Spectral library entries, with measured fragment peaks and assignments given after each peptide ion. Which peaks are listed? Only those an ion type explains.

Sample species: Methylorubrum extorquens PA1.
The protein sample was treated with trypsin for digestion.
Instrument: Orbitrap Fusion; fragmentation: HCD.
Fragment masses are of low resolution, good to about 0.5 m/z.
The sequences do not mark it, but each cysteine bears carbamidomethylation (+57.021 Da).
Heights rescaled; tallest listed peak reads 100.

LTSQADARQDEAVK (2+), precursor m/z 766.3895
m/z 129.26 abundance 45 id y1-H2O / m/z 147.16 abundance 81 id y1 / m/z 187.24 abundance 18 id a2 / m/z 228.16 abundance 14 id y2-H2O
m/z 246.25 abundance 50 id y2 / m/z 284.35 abundance 13 id b3-H2O / m/z 430.28 abundance 19 id b4 / m/z 446.19 abundance 38 id y4
m/z 447.29 abundance 15 id y4 iso1 / m/z 616.22 abundance 29 id b6 / m/z 643.80 abundance 39 id b12²⁺ / m/z 659.61 abundance 37 id y12²⁺
m/z 671.42 abundance 38 id y6-H2O / m/z 757.68 abundance 100 id precursor-H2O²⁺ / m/z 843.51 abundance 18 id b8 / m/z 916.62 abundance 71 id y8
m/z 1031.51 abundance 25 id y9 / m/z 1086.53 abundance 54 id b10 / m/z 1087.61 abundance 14 id b10 iso1 / m/z 1215.58 abundance 19 id b11
m/z 1286.73 abundance 51 id b12 / m/z 1385.78 abundance 96 id b13 / m/z 1386.85 abundance 28 id b13 iso1
Probability correct: 99%

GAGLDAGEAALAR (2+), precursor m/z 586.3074
m/z 129.19 abundance 16 id b2 / m/z 175.16 abundance 26 id y1 / m/z 186.14 abundance 30 id b3 / m/z 228.13 abundance 11 id y2-H2O
m/z 246.20 abundance 12 id y2 / m/z 271.14 abundance 58 id a4 / m/z 299.17 abundance 12 id b4 / m/z 359.28 abundance 18 id y3
m/z 396.26 abundance 21 id b5-H2O / m/z 414.18 abundance 15 id b5 / m/z 430.35 abundance 15 id y4 / m/z 501.30 abundance 43 id y5
m/z 542.33 abundance 13 id b7 / m/z 577.19 abundance 28 id precursor-H2O²⁺ / m/z 630.30 abundance 21 id y6 / m/z 687.37 abundance 95 id y7
m/z 688.44 abundance 24 id y7 iso1 / m/z 758.56 abundance 67 id y8 / m/z 759.58 abundance 22 id y8 iso1 / m/z 873.45 abundance 100 id y9
m/z 874.49 abundance 39 id y9 iso1
Probability correct: 99%